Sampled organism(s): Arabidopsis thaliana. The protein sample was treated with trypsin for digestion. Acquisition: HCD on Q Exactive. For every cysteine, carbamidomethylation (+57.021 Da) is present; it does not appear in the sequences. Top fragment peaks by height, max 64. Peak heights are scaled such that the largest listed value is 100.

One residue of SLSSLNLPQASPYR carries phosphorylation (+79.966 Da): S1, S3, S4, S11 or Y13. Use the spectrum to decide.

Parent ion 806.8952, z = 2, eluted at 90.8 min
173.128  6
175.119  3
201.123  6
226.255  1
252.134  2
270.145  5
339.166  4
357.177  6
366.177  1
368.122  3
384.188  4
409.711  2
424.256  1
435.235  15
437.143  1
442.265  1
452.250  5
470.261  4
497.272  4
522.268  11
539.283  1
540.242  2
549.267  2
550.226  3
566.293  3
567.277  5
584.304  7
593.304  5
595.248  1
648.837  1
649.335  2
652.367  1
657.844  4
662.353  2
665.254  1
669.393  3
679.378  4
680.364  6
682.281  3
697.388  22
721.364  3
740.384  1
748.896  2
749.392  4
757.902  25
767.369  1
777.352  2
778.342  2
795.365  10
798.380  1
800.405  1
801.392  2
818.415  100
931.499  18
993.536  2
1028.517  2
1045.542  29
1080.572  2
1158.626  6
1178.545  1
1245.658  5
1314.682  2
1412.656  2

The modified site is S3, giving SLS[+79.9663]SLNLPQASPYR. Localization to S3 is in line with b3 at 368.122 and y11 at 1245.658; localization to S4 is not. The modification must be on S3, not on S1, to fit b2 at 201.123 and y12 at 1412.656. With the modification on S3 there is a fit to y7 at 818.415, y8 at 931.499 and y9 at 1045.542; with it on S11 there is not.

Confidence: 99%
What each peak is: 818.415 -> y7, 1045.542 -> y9, 757.902 -> parent-H3PO4++, 697.388 -> b7-H3PO4, 931.499 -> y8, 435.235 -> y3, 522.268 -> y4, 795.365 -> b7, 584.304 -> b6-H3PO4, 173.128 -> a2, 357.177 -> b4-H3PO4, 201.123 -> b2, 1158.626 -> y10, 593.304 -> y5, 270.145 -> b3-H3PO4, 1245.658 -> y11, 470.261 -> b5-H3PO4, 657.844 -> y12-H3PO4++, 384.188 -> int PQAS, 682.281 -> b6, 721.364 -> y6, 550.226 -> b5-H2O, 175.119 -> y1, 368.122 -> b3, 1080.572 -> b11-H3PO4, 993.536 -> b10-H3PO4, 1314.682 -> y12-H3PO4, 778.342 -> b7-NH3, 1028.517 -> y9-NH3, 1412.656 -> y12, 801.392 -> y7-NH3, 777.352 -> b7-H2O, 409.711 -> y7++, 437.143 -> b4-H2O, 665.254 -> b6-NH3, 767.369 -> a7, 798.380 -> parent-NH3++, 1178.545 -> b11, 800.405 -> y7-H2O